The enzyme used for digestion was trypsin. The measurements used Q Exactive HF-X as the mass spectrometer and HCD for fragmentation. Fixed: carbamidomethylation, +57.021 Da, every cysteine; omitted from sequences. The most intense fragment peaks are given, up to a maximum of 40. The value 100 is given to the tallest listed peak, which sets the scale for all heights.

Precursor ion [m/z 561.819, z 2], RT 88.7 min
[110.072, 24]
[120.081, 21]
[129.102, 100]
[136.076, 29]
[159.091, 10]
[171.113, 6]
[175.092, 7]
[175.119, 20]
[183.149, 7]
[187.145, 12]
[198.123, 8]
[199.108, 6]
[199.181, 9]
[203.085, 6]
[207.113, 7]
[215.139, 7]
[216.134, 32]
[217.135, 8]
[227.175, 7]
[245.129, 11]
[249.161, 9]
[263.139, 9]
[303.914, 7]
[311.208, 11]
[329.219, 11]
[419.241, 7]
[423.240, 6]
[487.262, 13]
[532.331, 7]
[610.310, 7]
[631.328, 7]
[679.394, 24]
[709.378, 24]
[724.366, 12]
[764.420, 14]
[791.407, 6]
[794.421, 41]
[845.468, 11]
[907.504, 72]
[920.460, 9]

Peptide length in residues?
A total of 9 residues.

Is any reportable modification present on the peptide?
Nope.

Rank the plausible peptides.
* SKLDFLRPF | 99%

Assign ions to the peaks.
120.081 immonium F; 198.123 b2-H2O; 199.108 b2-NH3; 216.134 b2; 245.129 y2-H2O; 263.139 y2; 311.208 b3-H2O; 329.219 b3; 419.241 y3; 679.394 y5; 794.421 y6; 907.504 y7

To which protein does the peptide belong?
Proteasome subunit beta type-7 (Psmb7, P70195), residues 224 to 232.

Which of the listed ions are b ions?
b2 and b3.

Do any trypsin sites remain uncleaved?
1, located after K2.

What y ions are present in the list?
y2, y3, y5, y6 and y7.